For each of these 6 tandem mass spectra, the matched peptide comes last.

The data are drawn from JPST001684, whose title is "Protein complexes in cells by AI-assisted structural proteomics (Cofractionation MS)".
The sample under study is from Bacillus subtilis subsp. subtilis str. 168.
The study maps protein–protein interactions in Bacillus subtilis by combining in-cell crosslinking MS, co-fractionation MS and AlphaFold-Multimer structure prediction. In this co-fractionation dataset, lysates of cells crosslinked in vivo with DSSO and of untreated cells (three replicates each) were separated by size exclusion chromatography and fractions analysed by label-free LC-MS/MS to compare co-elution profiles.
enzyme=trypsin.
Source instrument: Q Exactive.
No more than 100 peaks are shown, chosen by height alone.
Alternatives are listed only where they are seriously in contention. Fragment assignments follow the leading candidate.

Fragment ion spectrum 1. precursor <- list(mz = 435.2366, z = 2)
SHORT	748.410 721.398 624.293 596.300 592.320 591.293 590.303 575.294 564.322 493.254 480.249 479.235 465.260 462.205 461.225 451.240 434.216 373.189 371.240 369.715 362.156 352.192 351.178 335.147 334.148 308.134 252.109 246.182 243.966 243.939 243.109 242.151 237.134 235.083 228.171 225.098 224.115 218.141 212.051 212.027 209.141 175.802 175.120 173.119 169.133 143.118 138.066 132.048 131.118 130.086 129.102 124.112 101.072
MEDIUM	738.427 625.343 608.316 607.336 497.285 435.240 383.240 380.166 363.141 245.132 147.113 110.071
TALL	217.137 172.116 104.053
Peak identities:
| m/z | ion |
|---|---|
| 147.113 | y1 +K |
| 246.182 | y2 +V |
| 383.240 | y3 +H |
| 497.285 | y4 +N |
| 625.343 | y5 +Q |
| 738.427 | y6 +L |
| 369.715 | y6²⁺ |
| 245.132 | b2 +ML |
| 373.189 | b3 +Q |
| 624.293 | b5 +NH |
| 129.102 | y1-H2O |
| 130.086 | y1-NH3 |
| 228.171 | y2-H2O |
| 608.316 | y5-NH3 |
| 721.398 | y6-NH3 |
| 217.137 | a2 |
| 596.300 | a5 |
| 435.240 | precursor²⁺ |
| 209.141 | internal HV-CO |
| 224.115 | internal NH-CO |
| 237.134 | internal HV |
| 242.151 | internal LQ |
| 243.109 | internal QN |
| 252.109 | internal NH |
| 351.178 | internal NHV |
| 380.166 | internal QNH |
| 479.235 | internal QNHV |
| 493.254 | internal LQNH |
| 101.072 | imm Q |
| 104.053 | imm M |
| 110.071 | imm H |
| 218.141 | a2+i |
ID: MLQNHVK (prob. 99%)
Monoisotopic mass: 868.4589 Da
Backbone bonds with an ion: 6 of 6
Order not shown by the fragments: none

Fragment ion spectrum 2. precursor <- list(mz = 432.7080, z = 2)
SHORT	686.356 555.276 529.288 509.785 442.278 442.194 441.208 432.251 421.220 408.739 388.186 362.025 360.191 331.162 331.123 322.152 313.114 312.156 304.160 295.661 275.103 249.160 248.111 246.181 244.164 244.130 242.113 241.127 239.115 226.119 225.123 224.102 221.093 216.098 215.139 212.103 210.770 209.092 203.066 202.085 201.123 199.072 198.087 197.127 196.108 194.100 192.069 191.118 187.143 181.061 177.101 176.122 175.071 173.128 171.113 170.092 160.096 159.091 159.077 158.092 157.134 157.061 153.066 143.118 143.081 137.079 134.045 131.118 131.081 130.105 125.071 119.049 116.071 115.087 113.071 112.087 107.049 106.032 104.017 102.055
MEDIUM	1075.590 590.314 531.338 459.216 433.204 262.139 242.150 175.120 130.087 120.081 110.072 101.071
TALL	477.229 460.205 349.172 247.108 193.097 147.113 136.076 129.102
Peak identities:
| m/z | ion |
|---|---|
| 147.113 | y1 +K |
| 262.139 | y2 +D |
| 349.172 | y3 +S |
| 477.229 | y4 +Q |
| 239.115 | y4²⁺ |
| 590.314 | y5 +I |
| 295.661 | y5²⁺ |
| 275.103 | b2 +[Gln->pyro-Glu]-QY |
| 388.186 | b3 +I |
| 129.102 | y1-H2O |
| 130.087 | y1-NH3 |
| 244.130 | y2-H2O |
| 331.162 | y3-H2O |
| 459.216 | y4-H2O |
| 460.205 | y4-NH3 |
| 247.108 | a2 |
| 360.191 | a3 |
| 175.071 | internal SD-CO |
| 198.087 | internal QS-H2O |
| 203.066 | internal SD |
| 216.098 | internal QS |
| 242.150 | internal IQ |
| 313.114 | internal QSD-H2O |
| 331.123 | internal QSD |
| 101.071 | imm Q |
| 136.076 | imm Y |
| 130.105 | y1-H2O+i |
| 137.079 | imm Y+i |
| 248.111 | a2+i |
ID: [Gln->pyro-Glu]-QYIQSDK (prob. 99%)
Monoisotopic mass: 863.4025 Da
Backbone bonds with an ion: 5 of 6
Order not shown by the fragments: Q1-Y2

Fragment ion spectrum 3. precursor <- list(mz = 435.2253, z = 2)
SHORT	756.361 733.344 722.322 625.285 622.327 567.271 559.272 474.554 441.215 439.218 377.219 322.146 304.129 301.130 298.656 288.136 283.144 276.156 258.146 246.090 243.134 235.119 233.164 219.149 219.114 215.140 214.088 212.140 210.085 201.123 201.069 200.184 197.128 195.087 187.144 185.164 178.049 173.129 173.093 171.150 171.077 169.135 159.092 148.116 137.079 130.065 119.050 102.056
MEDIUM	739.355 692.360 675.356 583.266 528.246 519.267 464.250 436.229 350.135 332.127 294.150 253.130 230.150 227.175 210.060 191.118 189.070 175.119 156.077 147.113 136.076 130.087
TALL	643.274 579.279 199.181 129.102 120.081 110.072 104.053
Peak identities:
| m/z | ion |
|---|---|
| 147.113 | y1 +K |
| 294.150 | y2 +M[Oxidation] |
| 441.215 | y3 +F |
| 528.246 | y4 +S |
| 643.274 | y5 +D |
| 322.146 | y5²⁺ |
| 756.361 | y6 +I |
| 227.175 | b2 +LI |
| 129.102 | y1-H2O |
| 130.087 | y1-NH3 |
| 230.150 | y2-CH4SO |
| 377.219 | y3-CH4SO |
| 464.250 | y4-CH4SO |
| 579.279 | y5-CH4SO |
| 692.360 | y6-CH4SO |
| 199.181 | a2 |
| 332.127 | internal DSF-H2O |
| 350.135 | internal DSF |
| 104.053 | imm M |
| 120.081 | imm F |
| 148.116 | y1+i |
| 200.184 | a2+i |
ID: LIDSFM[Oxidation]K (prob. 99%)
Monoisotopic mass: 868.4364 Da
Backbone bonds with an ion: 6 of 6
Order not shown by the fragments: none

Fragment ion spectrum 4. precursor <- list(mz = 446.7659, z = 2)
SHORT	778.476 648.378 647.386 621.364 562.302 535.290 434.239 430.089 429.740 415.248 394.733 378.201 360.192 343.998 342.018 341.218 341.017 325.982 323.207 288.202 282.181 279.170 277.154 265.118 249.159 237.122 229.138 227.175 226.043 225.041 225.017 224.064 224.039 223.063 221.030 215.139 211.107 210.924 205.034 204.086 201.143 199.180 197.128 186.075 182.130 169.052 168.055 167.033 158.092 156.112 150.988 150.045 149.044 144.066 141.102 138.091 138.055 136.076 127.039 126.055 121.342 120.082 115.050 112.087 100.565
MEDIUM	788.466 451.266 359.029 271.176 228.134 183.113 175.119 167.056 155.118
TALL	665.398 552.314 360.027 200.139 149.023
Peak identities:
| m/z | ion |
|---|---|
| 175.119 | y1 +R |
| 288.202 | y2 +L |
| 451.266 | y3 +Y |
| 552.314 | y4 +T |
| 665.398 | y5 +L |
| 778.476 | y6 +L |
| 228.134 | b2 +NL |
| 341.218 | b3 +L |
| 158.092 | y1-NH3 |
| 271.176 | y2-NH3 |
| 434.239 | y3-NH3 |
| 535.290 | y4-NH3 |
| 647.386 | y5-H2O |
| 648.378 | y5-NH3 |
| 211.107 | b2-NH3 |
| 323.207 | b3-H2O |
| 200.139 | a2 |
| 197.128 | internal LT-H2O |
| 199.180 | internal LL-CO |
| 215.139 | internal LT |
| 227.175 | internal LL |
| 237.122 | internal TY-CO |
| 249.159 | internal YL-CO |
| 265.118 | internal TY |
| 277.154 | internal YL |
| 360.192 | internal LTY-H2O |
| 378.201 | internal LTY |
| 112.087 | imm R-NH3 |
| 136.076 | imm Y |
| 201.143 | a2+i |
| 229.138 | b2+i |
ID: NLLTYLR (prob. 99%)
Monoisotopic mass: 891.5178 Da
Backbone bonds with an ion: 6 of 6
Order not shown by the fragments: none

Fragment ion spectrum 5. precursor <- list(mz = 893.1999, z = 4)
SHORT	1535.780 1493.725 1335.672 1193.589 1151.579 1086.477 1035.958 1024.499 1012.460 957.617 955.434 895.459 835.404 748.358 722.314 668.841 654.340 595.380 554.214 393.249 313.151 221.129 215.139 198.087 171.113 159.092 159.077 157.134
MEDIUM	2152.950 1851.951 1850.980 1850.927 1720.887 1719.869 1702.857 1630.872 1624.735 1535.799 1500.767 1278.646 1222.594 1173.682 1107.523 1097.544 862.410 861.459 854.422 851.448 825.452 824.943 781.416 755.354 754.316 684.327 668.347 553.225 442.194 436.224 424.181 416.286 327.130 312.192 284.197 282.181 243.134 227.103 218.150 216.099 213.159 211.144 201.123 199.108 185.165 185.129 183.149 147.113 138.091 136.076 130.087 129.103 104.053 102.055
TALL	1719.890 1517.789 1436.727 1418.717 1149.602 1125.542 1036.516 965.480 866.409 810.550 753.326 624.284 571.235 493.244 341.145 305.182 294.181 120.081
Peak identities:
| m/z | ion |
|---|---|
| 147.113 | y1 +K |
| 218.150 | y2 +A |
| 305.182 | y3 +S |
| 436.224 | y4 +M |
| 493.244 | y5 +G |
| 624.284 | y6 +M |
| 753.326 | y7 +E |
| 866.409 | y8 +L |
| 965.480 | y9 +V |
| 1036.516 | y10 +A |
| 1149.602 | y11 +I |
| 1278.646 | y12 +E |
| 1493.725 | y14 +NT |
| 159.077 | b2 +TG |
| 216.099 | b3 +G |
| 955.434 | b9 |
| 1012.460 | b10 +G |
| 1125.542 | b11 +L |
| 1222.594 | b12 +P |
| 1335.672 | b13 +L |
| 668.347 | b13²⁺ |
| 1436.727 | b14 +T |
| 1535.799 | b15 +V |
| 824.943 | b16²⁺ +L |
| 129.103 | y1-H2O |
| 130.087 | y1-NH3 |
| 201.123 | y2-NH3 |
| 198.087 | b3-H2O |
| 1107.523 | b11-H2O |
| 1418.717 | b14-H2O |
| 1517.789 | b15-H2O |
| 1630.872 | b16-H2O |
| 851.448 | b17-H2O²⁺ |
| 1097.544 | a11 |
| 157.134 | internal LA-CO |
| 171.113 | internal IG |
| 183.149 | internal LP-CO |
| 185.129 | internal LA |
| 185.165 | internal VL-CO |
| 199.108 | internal PE-CO |
| 211.144 | internal LP |
| 213.159 | internal VL |
| 215.139 | internal LT |
| 227.103 | internal PE |
| 243.134 | internal EI |
| 284.197 | internal IGL |
| 294.181 | internal PLT-H2O |
| 312.192 | internal PLT |
| 341.145 | internal PEN |
| 442.194 | internal PENT |
| 571.235 | internal PENTE |
| 595.380 | internal PLTVLA |
| 102.055 | imm E |
| 104.053 | imm M |
| 120.081 | imm F |
| 825.452 | b16²⁺+i |
ID: TGGNFNNHIGLPLTVLAMPENTEIAVLEMGMSAK (prob. 99%)
Monoisotopic mass: 3568.7728 Da
Backbone bonds with an ion: 23 of 33
Order not shown by the fragments: T1-G2, N4-I9, A17-E20, N21-T22

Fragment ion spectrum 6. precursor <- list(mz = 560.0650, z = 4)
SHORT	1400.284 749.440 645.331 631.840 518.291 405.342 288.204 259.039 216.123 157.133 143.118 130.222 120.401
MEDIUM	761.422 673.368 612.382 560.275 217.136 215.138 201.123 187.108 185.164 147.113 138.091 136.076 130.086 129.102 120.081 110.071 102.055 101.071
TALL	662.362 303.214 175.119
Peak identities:
| m/z | ion |
|---|---|
| 175.119 | y1 +R |
| 303.214 | y2 +K |
| 662.362 | y5 +PFD |
| 612.382 | b6 |
| 749.440 | b7 +H |
| 631.840 | b12²⁺ |
| 645.331 | y5-NH3 |
| 673.368 | b13-H2O²⁺ |
| 215.138 | internal TI |
| 110.071 | imm H |
| 120.081 | imm F |
ID: RTIGLAHVADLDTIVPFDKR (prob. 90%)
Monoisotopic mass: 2236.2328 Da
Backbone bonds with an ion: 6 of 19
Order not shown by the fragments: R1-A6, V8-D12, T13-V15, P16-D18